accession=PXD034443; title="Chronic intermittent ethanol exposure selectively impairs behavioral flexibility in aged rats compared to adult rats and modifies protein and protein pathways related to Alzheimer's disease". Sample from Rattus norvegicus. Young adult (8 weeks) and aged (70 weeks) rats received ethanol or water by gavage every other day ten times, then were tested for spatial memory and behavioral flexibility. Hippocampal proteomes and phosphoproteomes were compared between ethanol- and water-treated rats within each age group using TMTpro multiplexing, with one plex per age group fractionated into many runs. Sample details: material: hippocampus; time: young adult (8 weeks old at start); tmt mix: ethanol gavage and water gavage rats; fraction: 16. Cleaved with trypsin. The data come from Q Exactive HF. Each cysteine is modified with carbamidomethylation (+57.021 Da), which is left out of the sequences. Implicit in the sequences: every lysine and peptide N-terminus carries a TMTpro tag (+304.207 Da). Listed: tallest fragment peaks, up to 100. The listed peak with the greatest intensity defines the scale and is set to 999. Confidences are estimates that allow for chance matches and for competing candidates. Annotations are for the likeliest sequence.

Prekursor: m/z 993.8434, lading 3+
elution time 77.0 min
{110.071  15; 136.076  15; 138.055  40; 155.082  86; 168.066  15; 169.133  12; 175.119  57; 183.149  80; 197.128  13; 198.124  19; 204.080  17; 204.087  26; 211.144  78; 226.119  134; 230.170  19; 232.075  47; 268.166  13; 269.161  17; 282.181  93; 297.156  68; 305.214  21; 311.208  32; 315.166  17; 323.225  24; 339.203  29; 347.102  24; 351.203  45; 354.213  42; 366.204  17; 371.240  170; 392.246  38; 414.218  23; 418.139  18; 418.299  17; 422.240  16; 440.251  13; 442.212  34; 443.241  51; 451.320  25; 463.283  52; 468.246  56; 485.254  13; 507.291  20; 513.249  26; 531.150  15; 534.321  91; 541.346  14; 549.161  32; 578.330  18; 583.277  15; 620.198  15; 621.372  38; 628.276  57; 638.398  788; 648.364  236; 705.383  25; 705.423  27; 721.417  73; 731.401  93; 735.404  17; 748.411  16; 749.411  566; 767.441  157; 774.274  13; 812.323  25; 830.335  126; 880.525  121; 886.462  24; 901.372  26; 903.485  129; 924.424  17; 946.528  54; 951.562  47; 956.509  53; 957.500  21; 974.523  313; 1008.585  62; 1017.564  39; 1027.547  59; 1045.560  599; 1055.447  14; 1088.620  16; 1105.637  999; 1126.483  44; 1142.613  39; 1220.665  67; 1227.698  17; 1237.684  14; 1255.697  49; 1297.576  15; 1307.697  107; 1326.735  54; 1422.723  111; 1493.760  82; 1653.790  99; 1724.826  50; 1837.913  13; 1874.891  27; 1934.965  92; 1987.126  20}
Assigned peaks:
y1 +R	175.119
y3 +PV	371.240
y5 +GL	541.346
y6 +P	638.398
y7 +E	767.441
y8 +L	880.525
y9 +A	951.562
y10 +G	1008.585
y11 +P	1105.637
y12 +D	1220.665
y13 +S	1307.697
y14 +D	1422.723
y15 +A	1493.760
y16 +C	1653.790
y17 +A	1724.826
y18 +L	1837.913
y19 +P	1934.965
b1 +S	392.246
b2 +A	463.283
b3 +A	534.321
b4 +N	648.364
b5 +T	749.411
b7 +PG	903.485
b8 +A	974.523
b9 +A	1045.560
b10 +P	1142.613
b11 +L	1255.697
b12 +A	1326.735
b17	1874.891
y3-NH3	354.213
y6-NH3	621.372
y11-NH3	1088.620
b5-H2O	731.401
b7-NH3	886.462
b8-H2O	956.509
b8-NH3	957.500
b9-H2O	1027.547
b11-H2O	1237.684
a5	721.417
a8	946.528
a9	1017.564
a11	1227.698
PG internal	155.082
PV-CO internal	169.133
PL-CO internal	183.149
PV internal	197.128
AC-CO internal	204.080
PL internal	211.144
PGA internal	226.119
AC internal	232.075
PGL internal	268.166
APL internal	282.181
PGAA internal	297.156
PGAL internal	339.203
CAD internal	347.102
ACAD internal	418.139
PLAC internal	442.212
PGALE internal	468.246
PGAAPL internal	507.291
PLACA internal	513.249
PLACAD internal	628.276
whole tag	305.214
Candidate: SAANTPGAAPLACADSDPGALEPGLPVR
Assignment confidence: confident, 99%
Competing matches: none in contention
PTMs: only the fixed ones; Molecular formula: C121[13C]7H208N34[15N]2O43S; Monoisotopic mass: 2978.5092 Da; Explained intensity: 88%; Measured neutral mass: 2978.508 Da